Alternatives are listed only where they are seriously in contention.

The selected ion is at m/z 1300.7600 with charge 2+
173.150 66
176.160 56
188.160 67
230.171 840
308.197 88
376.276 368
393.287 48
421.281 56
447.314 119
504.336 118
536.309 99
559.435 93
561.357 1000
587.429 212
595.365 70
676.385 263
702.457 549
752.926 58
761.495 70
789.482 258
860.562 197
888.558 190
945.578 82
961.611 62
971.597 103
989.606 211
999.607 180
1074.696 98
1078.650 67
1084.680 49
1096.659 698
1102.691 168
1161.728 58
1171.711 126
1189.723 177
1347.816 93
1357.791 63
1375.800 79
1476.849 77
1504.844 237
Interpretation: [+229.1629]-K[+229.1629]DSVTLSWEPPLIDGGAK[+229.1629]
How sure: 99%
PTMs: a TMT 6/10/11-plex tag on the N-terminus, a TMT 6/10/11-plex tag on K1 and a TMT 6/10/11-plex tag on K18; Mass error: +8.6 ppm; Explained intensity: 94%; Bonds covered: 15 of 17; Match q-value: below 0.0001; From protein: Titin (Ttn, A2ASS6); Location: 27001-27018; Protein's organism: Mus musculus; Order not fixed by the main ion series: P11-I13
Peak annotations:
y4	561.357
cleaved tag	230.171
y9	1096.659
b2	702.457
y1	376.276
y5	676.385
b3	789.482
b9	1504.844
b1	587.429
b5	989.606
a4	860.562
b4	888.558
y8	999.607
b7	1189.723
b6	1102.691
b7-H2O	1171.711
y2	447.314
y3	504.336
b5-H2O	971.597
internal-PPLID	536.309
a6	1074.696
a1	559.435
internal-PPL	308.197
b8	1375.800
a9	1476.849
a3	761.495
y9-H2O	1078.650
b8-H2O	1357.791
a5	961.611
b9++	752.926
a7	1161.728
internal-PPLI	421.281
b6-H2O	1084.680

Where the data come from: The origin of the sample is Mus musculus. Sample conditions: material: skeletal muscle. The sample was digested using trypsin. The spectra were recorded on Q Exactive HF.